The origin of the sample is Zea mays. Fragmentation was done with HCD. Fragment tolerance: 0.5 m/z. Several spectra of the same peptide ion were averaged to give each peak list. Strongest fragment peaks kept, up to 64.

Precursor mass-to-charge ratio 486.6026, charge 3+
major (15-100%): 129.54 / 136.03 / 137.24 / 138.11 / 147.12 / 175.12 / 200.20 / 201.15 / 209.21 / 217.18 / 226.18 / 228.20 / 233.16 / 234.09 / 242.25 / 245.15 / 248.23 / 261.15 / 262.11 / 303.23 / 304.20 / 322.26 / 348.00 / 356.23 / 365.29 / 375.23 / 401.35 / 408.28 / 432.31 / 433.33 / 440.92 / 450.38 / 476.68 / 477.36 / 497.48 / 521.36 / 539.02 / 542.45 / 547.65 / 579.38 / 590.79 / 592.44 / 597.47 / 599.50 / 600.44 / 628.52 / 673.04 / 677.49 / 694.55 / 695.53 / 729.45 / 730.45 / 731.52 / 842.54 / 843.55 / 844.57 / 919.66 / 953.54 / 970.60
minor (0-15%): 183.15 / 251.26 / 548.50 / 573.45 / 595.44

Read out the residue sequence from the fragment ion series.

Precursor: m/z 486.6026; charge: 3+; neutral mass: 1456.786 Da.

In the y series, reading runs from the C-terminus and begins at water plus a proton (19.018):
y1 147.12: +128.10 = K/Q
y2 248.23: +101.11 = T
y 408.28: +160.05 = possibly C + G (order not shown)
y 521.36: +113.08 = L/I
y 592.44: +71.08 = A
y 729.45: +137.01 = H
y 842.54: +113.09 = L/I
y 970.60: +128.06 = K/Q
From: last y ion; to: whole peptide (MH+); difference: 487.19 = a gap, left open

Starting from a proton (1.007), the b series reads from the N-terminus:
b2 261.15: +260.14 = possibly E + M, or F + L/I, or L/I + M(+15.99), or P + Y (order not shown)
b3 375.23: +114.08 = N

Between the cleavages of b 375.23 and y 970.60, by the precursor mass: 112.97 = L/I

Result: [260.14]NL(K/Q)LHAL[160.05]T(K/Q), incomplete where a mass is shown. L stands for leucine or isoleucine, which have the same mass.

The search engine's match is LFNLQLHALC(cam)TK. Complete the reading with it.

260.14 = LF (calculated 260.152)
160.05 = C(cam) (calculated 160.031)
Total: 1456.786 Da calculated, 1456.786 Da from the precursor.

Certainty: firm
Annotation:
729.45  y6
233.16  a2
842.54  y7
592.44  y5
599.50  y10++
521.36  y4
408.28  y3
375.23  b3
970.60  y8
365.29  y6++ or b6++
542.45  y9++
953.54  y8-NH3
147.12  y1
673.04  y11++
248.23  y2
843.55  y7 iso1
261.15  b2
730.45  y6 iso1